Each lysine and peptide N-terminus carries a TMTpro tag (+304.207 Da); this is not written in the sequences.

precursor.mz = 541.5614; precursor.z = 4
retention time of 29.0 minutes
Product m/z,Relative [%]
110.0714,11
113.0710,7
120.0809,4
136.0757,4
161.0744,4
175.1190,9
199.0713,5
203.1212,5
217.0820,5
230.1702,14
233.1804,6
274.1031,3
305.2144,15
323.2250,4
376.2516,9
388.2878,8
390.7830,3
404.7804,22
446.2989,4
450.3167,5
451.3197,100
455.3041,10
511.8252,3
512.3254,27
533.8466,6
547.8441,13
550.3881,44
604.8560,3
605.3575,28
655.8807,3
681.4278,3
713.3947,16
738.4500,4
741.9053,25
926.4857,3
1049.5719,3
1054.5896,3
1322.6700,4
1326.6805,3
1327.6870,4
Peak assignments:
451.3197  y1 +K
550.3881  y2 +V
681.4278  y3 +M
738.4500  y4 +G
376.2516  b1 +A
404.7804  b2^2+ +K
455.3041  b3^2+ +T
512.3254  b4^2+ +N
547.8441  b5^2+ +A
605.3575  b6^2+ +D
655.8807  b7^2+ +T
713.3947  b8^2+ +D
741.9053  b9^2+ +G
446.2989  b3-H2O^2+
199.0713  int(DT-H2O)
217.0820  int(DT)
274.1031  int(TDG)
305.2144  intact tag
Rank 1: AKTNADTDGMVK
ID confidence: 99%
Other contenders: none close
PTMs: only the fixed ones
Chemical formula: C74[13C]21H162N18[15N]6O29S
Error: -1.0 ppm
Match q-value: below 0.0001
Protein match: Dihydrolipoyl dehydrogenase, mitochondrial (DLD, P09622)
Precursor neutral mass: 2162.216 Da

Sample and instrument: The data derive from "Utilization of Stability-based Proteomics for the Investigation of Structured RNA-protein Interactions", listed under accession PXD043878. Material from Homo sapiens was analysed. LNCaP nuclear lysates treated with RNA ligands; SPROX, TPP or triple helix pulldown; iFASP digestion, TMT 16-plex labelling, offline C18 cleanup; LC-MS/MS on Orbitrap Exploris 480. Sample details: strain: LNCaP; material: nuclear lysate. Protein cleavage by trypsin. For these measurements the instrument was Orbitrap Exploris 480 and fragmentation was done by HCD.